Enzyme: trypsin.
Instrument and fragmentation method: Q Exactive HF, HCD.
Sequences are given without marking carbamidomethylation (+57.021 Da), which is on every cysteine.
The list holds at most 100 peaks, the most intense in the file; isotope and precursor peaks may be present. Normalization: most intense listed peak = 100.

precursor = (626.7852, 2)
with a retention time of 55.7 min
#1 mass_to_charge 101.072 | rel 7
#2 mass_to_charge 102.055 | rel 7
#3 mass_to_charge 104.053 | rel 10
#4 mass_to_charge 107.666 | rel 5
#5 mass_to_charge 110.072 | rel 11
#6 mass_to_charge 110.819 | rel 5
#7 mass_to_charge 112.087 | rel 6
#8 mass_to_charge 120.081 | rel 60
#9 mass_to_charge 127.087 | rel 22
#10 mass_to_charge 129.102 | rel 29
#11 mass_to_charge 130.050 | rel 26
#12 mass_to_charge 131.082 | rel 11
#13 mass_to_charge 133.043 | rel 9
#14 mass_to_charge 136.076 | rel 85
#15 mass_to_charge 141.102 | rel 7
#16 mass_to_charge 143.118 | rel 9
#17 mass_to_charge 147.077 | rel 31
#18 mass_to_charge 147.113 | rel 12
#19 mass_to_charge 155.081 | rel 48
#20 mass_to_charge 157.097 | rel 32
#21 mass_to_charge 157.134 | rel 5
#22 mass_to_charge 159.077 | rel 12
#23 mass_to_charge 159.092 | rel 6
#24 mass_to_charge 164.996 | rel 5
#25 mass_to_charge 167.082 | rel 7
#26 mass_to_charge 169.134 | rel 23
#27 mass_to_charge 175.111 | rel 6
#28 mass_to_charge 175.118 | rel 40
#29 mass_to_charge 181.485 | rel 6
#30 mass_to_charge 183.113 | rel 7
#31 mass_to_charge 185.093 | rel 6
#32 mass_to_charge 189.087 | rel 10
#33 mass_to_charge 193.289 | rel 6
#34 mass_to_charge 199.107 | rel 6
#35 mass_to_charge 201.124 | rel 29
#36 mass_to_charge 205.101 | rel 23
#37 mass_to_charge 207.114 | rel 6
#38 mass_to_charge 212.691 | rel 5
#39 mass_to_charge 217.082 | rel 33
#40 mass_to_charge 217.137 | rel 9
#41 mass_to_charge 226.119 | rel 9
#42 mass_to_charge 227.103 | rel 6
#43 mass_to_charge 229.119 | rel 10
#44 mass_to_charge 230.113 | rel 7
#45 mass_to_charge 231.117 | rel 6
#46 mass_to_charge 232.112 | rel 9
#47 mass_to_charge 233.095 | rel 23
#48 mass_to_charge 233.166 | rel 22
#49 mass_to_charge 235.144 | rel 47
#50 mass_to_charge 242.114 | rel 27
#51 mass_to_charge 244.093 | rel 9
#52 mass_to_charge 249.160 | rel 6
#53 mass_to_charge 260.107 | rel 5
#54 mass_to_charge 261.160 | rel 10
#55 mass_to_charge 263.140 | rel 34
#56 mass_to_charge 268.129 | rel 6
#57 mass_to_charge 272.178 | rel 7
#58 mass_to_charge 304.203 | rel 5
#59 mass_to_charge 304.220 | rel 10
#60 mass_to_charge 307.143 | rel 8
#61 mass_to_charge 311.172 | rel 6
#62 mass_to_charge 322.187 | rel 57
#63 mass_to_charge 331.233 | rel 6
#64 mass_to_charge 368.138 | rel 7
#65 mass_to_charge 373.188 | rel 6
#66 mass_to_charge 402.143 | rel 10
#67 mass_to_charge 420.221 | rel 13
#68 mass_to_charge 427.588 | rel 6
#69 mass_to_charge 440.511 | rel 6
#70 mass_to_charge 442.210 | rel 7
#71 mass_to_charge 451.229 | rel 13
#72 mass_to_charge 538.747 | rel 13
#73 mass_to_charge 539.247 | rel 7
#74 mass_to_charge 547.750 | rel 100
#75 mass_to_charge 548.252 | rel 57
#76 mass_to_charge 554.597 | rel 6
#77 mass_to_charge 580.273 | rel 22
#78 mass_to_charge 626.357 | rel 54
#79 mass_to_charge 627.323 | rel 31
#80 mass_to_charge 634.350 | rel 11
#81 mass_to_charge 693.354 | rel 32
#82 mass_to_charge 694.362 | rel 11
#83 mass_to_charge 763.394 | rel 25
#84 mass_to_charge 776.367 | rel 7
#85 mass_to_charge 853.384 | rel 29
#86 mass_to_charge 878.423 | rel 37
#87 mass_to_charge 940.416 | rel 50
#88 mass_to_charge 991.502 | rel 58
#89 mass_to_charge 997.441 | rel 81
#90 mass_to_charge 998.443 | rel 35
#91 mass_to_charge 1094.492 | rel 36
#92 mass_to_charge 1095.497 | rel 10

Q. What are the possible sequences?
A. ASPGSCLEEFR
Probability correct: 99%

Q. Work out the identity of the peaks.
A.
immonium E	102.055
immonium R-17	112.087
immonium F	120.081
a2	131.082
immonium C(cam)	133.043
b2	159.077
y1	175.118
SPG internal	242.114
y2	322.187
PGSC internal	402.143
y3	451.229
y9-18(2+)	538.747
y9-18(2+) 13C	539.247
y9(2+)	547.750
y9(2+) 13C	548.252
y4	580.273
y5	693.354
y5 13C	694.362
y6	853.384
y7	940.416
y8	997.441
y8 13C	998.443
y9	1094.492
y9 13C	1095.497

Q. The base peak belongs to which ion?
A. That's y9(2+) at m/z 547.750, in other words the last 9 residues (PGSCLEEFR), charge 2+.

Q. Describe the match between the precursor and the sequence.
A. Referenced to the computed m/z of 626.7850, the error is +0.4 ppm.